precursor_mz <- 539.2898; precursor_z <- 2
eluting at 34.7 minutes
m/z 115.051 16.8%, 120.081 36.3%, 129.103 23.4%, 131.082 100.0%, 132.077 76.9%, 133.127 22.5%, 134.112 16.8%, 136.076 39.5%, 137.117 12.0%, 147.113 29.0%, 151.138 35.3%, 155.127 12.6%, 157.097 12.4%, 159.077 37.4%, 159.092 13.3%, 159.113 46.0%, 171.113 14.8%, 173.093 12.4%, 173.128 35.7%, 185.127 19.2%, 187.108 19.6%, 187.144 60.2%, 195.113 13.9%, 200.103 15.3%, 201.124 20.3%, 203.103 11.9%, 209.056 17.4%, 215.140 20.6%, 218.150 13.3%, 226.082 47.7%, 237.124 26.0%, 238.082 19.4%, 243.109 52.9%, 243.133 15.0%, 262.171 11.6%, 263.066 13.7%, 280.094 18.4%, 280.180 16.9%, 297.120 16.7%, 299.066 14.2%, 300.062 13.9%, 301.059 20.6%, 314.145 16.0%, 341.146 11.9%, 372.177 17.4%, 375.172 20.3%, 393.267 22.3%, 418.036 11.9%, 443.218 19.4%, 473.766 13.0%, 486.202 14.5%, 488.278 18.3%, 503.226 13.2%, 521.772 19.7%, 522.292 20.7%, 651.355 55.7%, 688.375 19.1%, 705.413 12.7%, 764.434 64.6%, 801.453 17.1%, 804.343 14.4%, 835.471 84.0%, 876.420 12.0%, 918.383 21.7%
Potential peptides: {"NQAIEELEK[Label:2H(4)]": "near certain, 99%"}
Modified residues: a SILAC label on K9
Calculated mass: 1076.5652 Da
Precursor error: -0.1 ppm
Backbone bonds with an ion: 6 of 8
Protein's organism: Homo sapiens
Observed mass: 1076.565 Da
Explained peaks:
m/z 133.127: y1-H2O
m/z 134.112: y1-NH3
m/z 151.138: y1
m/z 226.082: b2-NH3
m/z 243.109: b2
m/z 262.171: y2-H2O
m/z 280.180: y2
m/z 297.120: b3-NH3
m/z 314.145: b3
m/z 372.177: int. IEE
m/z 393.267: y3
m/z 651.355: y5
m/z 764.434: y6
m/z 835.471: y7

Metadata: The biological material was derived from Homo sapiens. Peptides were generated by digestion with trypsin. Measured on Q Exactive Plus (HCD).